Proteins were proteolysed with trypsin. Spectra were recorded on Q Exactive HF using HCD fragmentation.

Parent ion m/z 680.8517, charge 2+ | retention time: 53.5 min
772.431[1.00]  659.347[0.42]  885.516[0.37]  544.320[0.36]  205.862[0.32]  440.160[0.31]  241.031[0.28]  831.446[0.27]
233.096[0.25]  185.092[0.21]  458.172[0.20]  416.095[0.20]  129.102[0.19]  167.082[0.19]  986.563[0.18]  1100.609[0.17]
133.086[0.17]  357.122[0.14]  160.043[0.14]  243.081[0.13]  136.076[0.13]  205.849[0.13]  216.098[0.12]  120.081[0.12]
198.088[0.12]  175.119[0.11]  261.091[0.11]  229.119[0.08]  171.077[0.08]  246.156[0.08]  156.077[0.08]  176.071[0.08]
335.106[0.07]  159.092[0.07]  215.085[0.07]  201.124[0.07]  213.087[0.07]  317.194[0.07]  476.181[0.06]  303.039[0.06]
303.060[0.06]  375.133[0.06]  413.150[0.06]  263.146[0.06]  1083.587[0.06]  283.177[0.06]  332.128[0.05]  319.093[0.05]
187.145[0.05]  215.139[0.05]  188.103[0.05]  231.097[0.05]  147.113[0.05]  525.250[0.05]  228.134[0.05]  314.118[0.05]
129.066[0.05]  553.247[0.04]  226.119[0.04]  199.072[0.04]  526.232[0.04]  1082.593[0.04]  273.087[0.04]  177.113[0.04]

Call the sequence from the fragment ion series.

At charge 2+, a precursor m/z of 680.8517 gives a neutral mass of 1359.689 Da.

Start at 19.018 (water plus a proton) and follow the y series from the C-terminus:
y1 175.119: +156.101 = R
y2 246.156: +71.037 = A
y3 317.194: +71.038 = A
y5 544.320: +227.126 = a gap that fits A + R, or L/I + N, or Q + V (order open)
y6 659.347: +115.027 = D
y7 772.431: +113.084 = L/I
y8 885.516: +113.085 = L/I
y9 986.563: +101.047 = T
y10 1100.609: +114.046 = N
Delta (MH+ - last y): 260.09 = a gap that fits E + M (order open)

b ladder from the N-terminus, baseline proton = 1.007:
b2 261.091: +260.084 = a gap that fits E + M (order open)
b3 375.133: +114.042 = N
b4 476.181: +101.048 = T

Partial sequence: [260.084]NTLLD[227.126]AAR. Each L may be isoleucine.

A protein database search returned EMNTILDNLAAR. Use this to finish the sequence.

Gap 260.084 -> EM (260.083)
Gap 227.126 -> NL (227.127)
Calculated mass 1359.682 Da; observed 1359.689 Da.

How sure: 0.99
Marked peaks: [(175.119, "y1+"), (187.145, "internal TI-CO"), (188.103, "internal NT-CO"), (198.088, "internal NT-H2O"), (201.124, "internal LD-CO"), (215.139, "internal TI"), (216.098, "internal NT"), (228.134, "internal NL"), (229.119, "internal LD"), (233.096, "a2+"), (243.081, "b2-H2O+"), (246.156, "y2+"), (261.091, "b2+"), (317.194, "y3+"), (357.122, "b3-H2O+"), (375.133, "b3+"), (458.172, "b4-H2O+"), (476.181, "b4+"), (544.320, "y5+"), (659.347, "y6+"), (772.431, "y7+"), (885.516, "y8+"), (986.563, "y9+"), (1082.593, "y10-H2O+"), (1083.587, "y10-NH3+"), (1100.609, "y10+")]